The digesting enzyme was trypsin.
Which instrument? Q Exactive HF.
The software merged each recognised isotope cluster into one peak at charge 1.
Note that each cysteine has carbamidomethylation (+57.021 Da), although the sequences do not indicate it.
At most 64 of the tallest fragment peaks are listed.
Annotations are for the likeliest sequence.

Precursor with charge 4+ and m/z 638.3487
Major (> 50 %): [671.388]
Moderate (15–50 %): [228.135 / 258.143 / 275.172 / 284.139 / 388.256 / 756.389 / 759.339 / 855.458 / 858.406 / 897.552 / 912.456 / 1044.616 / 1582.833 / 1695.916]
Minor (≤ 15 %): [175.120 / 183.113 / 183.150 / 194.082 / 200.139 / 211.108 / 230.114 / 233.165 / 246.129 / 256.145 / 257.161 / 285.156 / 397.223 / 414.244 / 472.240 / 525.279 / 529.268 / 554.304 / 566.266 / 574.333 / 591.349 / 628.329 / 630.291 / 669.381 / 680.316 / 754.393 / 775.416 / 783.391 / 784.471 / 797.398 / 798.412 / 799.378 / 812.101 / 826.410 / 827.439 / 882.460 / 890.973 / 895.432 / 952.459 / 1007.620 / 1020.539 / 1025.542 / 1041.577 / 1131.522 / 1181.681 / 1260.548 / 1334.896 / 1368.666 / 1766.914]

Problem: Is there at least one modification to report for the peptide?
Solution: No modification to report.

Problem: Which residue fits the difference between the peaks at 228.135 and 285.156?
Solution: The gap is 57.021, which matches glycine (G), residue mass 57.021.

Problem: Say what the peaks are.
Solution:
275.172 y(2)
388.256 y(3)
574.333 y(4)
671.388 y(5)
784.471 y(6)
897.552 y(7)
1044.616 y(8)
1181.681 y(9)
591.349 y(9)++
1582.833 y(13)
1695.916 y(14)
228.135 b(2)
285.156 b(3)
756.389 b(7)
855.458 b(8)
1766.914 b(16)
258.143 y(2)-NH3
211.108 b(2)-NH3
200.139 a(2)
257.161 a(3)
256.145 internal PW-CO
284.139 internal PW
397.223 internal IPW
472.240 internal VKDE
525.279 internal PWLQ

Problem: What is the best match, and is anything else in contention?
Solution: {"VQGVKDEVINEGTHFLIPWLQK": "very high"}

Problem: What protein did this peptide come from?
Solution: Prohibitin (BJF96_g2641, A0A2J8DCQ2), residues 41 to 62.